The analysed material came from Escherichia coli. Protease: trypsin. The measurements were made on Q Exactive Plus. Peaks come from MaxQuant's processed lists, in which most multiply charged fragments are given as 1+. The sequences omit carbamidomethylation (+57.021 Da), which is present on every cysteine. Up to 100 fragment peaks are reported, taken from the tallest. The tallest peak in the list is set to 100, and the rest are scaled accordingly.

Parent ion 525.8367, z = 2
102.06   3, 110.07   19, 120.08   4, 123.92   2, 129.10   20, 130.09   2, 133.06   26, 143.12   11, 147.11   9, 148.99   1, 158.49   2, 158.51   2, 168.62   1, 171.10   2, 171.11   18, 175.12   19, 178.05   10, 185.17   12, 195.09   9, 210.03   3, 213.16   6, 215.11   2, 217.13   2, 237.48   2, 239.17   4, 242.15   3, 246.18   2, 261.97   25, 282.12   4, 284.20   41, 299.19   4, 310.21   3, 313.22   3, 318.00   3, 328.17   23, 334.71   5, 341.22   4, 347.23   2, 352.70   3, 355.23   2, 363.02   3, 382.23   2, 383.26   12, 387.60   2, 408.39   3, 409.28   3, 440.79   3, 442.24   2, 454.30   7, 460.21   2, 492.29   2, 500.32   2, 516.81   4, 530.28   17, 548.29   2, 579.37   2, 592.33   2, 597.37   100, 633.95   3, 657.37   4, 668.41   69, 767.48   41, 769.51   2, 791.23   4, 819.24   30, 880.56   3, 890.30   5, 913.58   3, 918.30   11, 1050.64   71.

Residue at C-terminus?
Residue: lysine (K).

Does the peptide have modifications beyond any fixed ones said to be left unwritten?
No modification to report.

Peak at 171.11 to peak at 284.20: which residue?
Gap 113.09: leucine or isoleucine (L/I), residue mass 113.08.

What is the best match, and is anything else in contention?
GLIVAPPKAGK
Estimated confidence: 99%

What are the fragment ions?
597.37 = y6; 668.41 = y7; 767.48 = y8; 284.20 = b3; 129.10 = y1-H2O; 171.11 = b2; 185.17 = internal-IV-CO; 383.26 = b4; 143.12 = a2; 147.11 = y1; 454.30 = b5; 213.16 = internal-IV; 334.71 = y7^2; 299.19 = y6^2; 880.56 = y9; 440.79 = y9^2; 242.15 = y5-NH3^2; 130.09 = y1-NH3; 500.32 = y5